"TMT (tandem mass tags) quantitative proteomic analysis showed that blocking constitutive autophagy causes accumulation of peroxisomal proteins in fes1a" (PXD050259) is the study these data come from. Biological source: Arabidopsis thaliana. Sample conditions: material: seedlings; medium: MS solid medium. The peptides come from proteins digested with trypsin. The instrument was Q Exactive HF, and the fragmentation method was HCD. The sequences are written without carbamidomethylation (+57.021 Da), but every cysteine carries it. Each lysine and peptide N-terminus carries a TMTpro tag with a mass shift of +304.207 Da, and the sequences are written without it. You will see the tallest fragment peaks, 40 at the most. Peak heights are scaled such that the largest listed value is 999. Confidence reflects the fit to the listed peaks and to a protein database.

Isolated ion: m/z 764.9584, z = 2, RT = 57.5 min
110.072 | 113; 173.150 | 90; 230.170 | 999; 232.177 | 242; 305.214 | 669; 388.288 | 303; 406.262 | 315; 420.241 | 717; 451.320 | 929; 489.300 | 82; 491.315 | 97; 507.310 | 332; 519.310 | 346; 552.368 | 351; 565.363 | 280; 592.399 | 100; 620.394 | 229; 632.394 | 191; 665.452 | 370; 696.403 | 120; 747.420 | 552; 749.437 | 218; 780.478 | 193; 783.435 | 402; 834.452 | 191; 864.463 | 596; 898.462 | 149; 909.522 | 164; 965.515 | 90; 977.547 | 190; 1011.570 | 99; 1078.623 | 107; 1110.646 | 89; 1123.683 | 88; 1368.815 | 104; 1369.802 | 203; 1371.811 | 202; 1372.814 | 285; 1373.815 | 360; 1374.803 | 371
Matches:
#1 TTIEDLTK (confidence 99%)
PTMs: only the fixed ones | Formula: C55[13C]14H119N11[15N]4O22 | Precursor error: +1.1 ppm | Share of listed intensity explained: 41% | Cleavages seen: 7 of 7 | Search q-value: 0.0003 | Precursor neutral mass: 1527.902 Da | Residues whose order the peaks leave open: none
Interpreted peaks:
  305.214 whole tag
  406.262 b1
  451.320 y1
  489.300 b2-H2O
  507.310 b2
  552.368 y2
  592.399 a3
  620.394 b3
  665.452 y3
  749.437 b4
  780.478 y4
  864.463 b5
  909.522 y5
  977.547 b6
Further peaks fit a co-eluting peptide: DVLDSMNK (2+, m/z 765.43): b2 519.310, y2 565.363, b3 632.394, y3 696.403, b4 747.420, y4 783.435, b5 834.452, y5 898.462